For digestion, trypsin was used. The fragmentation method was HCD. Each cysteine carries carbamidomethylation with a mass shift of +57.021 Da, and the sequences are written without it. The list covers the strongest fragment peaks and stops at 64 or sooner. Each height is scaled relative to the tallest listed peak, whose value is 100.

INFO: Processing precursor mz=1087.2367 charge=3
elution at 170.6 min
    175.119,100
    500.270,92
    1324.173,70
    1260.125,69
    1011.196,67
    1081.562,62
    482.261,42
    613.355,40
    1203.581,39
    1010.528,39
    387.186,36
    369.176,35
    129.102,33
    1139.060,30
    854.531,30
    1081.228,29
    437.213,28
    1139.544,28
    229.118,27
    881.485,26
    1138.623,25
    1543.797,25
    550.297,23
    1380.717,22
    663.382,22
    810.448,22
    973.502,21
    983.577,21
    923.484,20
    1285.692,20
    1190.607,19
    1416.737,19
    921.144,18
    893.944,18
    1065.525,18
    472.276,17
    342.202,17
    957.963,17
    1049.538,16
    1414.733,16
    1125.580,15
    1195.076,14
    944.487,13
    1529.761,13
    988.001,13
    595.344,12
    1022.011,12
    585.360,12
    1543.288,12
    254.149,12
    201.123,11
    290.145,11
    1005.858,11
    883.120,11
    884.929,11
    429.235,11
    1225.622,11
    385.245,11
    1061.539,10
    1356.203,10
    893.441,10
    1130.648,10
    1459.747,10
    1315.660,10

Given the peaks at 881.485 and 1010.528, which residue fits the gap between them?
Observed difference: 129.043. Matching residue: glutamate (E). Residue mass: 129.043.

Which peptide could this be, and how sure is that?
#1 IDLSAIKIEFSKEQQDEFKEAFLLFDR	confident, 99%

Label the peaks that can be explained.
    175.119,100 [y1]
    500.270,92 [b5]
    1324.173,70 [y21(2+)]
    1260.125,69 [y20(2+)]
    1011.196,67 [y25(3+)]
    1081.562,62 [parent-NH3(3+)]
    482.261,42 [b5-H2O]
    613.355,40 [b6]
    1203.581,39 [y19(2+)]
    1010.528,39 [y8]
    387.186,36 [internal DLSA]
    369.176,35 [n/a]
    129.102,33 [n/a]
    1139.060,30 [y18(2+)]
    854.531,30 [b8]
    1081.228,29 [parent-H2O(3+)]
    437.213,28 [y3]
    1139.544,28 [n/a]
    229.118,27 [b2]
    881.485,26 [y7]
    1138.623,25 [y9]
    1543.797,25 [b26(2+) M+1]
    550.297,23 [y4]
    1380.717,22 [y22(2+)]
    663.382,22 [y5]
    810.448,22 [y6]
    973.502,21 [y24(3+)]
    983.577,21 [b9]
    923.484,20 [b16(2+)]
    1285.692,20 [y10]
    1190.607,19 [n/a]
    1416.737,19 [n/a]
    921.144,18 [n/a]
    893.944,18 [y14(2+) M+1]
    1065.525,18 [y17(2+)]
    472.276,17 [a5]
    342.202,17 [b3]
    957.963,17 [y15(2+)]
    1049.538,16 [y26(3+)]
    1414.733,16 [y11]
    1125.580,15 [b19(2+)]
    1195.076,14 [y19-NH3(2+)]
    944.487,13 [n/a]
    1529.761,13 [y12]
    988.001,13 [b17(2+)]
    595.344,12 [b6-H2O]
    1022.011,12 [y16(2+)]
    585.360,12 [a6]
    1543.288,12 [b26(2+)]
    254.149,12 [n/a]
    201.123,11 [a2]
    290.145,11 [y2]
    1005.858,11 [n/a]
    883.120,11 [n/a]
    884.929,11 [y14-NH3(2+)]
    429.235,11 [b4]
    1225.622,11 [b21(2+)]
    385.245,11 [internal LSAI]
    1061.539,10 [b18(2+)]
    1356.203,10 [n/a]
    893.441,10 [y14(2+)]
    1130.648,10 [b10]
    1459.747,10 [y24(2+)]
    1315.660,10 [y21-NH3(2+)]